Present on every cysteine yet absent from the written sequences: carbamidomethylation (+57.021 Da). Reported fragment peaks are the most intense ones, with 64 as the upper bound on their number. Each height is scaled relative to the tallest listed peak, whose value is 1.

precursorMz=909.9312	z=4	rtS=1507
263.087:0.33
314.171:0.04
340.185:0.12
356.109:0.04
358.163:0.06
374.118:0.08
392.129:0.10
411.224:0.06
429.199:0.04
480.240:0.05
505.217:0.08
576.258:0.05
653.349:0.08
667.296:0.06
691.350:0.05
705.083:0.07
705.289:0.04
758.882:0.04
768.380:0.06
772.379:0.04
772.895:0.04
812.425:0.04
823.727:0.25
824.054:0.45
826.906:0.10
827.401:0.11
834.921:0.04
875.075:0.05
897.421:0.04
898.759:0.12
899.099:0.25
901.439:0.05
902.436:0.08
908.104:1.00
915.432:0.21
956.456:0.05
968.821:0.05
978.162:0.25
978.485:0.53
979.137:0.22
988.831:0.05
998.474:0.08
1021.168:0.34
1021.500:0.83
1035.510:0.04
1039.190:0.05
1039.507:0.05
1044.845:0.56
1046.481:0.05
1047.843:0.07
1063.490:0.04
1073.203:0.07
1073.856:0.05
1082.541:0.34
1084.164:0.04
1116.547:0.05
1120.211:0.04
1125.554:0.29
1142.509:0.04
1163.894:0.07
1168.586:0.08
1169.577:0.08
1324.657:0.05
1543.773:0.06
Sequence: SREGGGPVTDGETRPGVPMDESTRPGVPIEALEDE - 90%
Elemental formula: C150H242N44O59S; Precursor error: -1.4 ppm; Bonds covered: 14 of 34; Taxon: Myxococcus xanthus; Measured neutral mass: 3635.696 Da
Fragment annotation:
908.104: b27(3+)
1021.500: b30(3+) M+1
1044.845: b31(3+)
824.054: b24(3+) M+1
1082.541: b32(3+)
1021.168: b30(3+)
263.087: y2
1125.554: b33(3+)
978.162: b29(3+)
823.727: b24(3+)
915.432: y8
827.401: b17(2+) M+1
392.129: y3
826.906: b17(2+)
653.349: internal-PIEALE
505.217: y4
374.118: y3-18
998.474: b20(2+)
1168.586: y11
1163.894: b34(3+)
768.380: b16-18(2+)
358.163: internal-LED
411.224: internal-PIEA
1324.657: y12
576.258: y5
956.456: b10
875.075: b26(3+)
314.171: internal-IEA
897.421: y8-18
429.199: internal-ALED
705.289: y6
1142.509: b12

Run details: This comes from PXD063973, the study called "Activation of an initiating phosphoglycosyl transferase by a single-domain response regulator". The sample derives from Myxococcus xanthus DK 1622. The sample: strain: DK1622 background; material: cells. Protein digestion was performed with trypsin. Fragmentation by HCD; spectra measured on Orbitrap Exploris 480.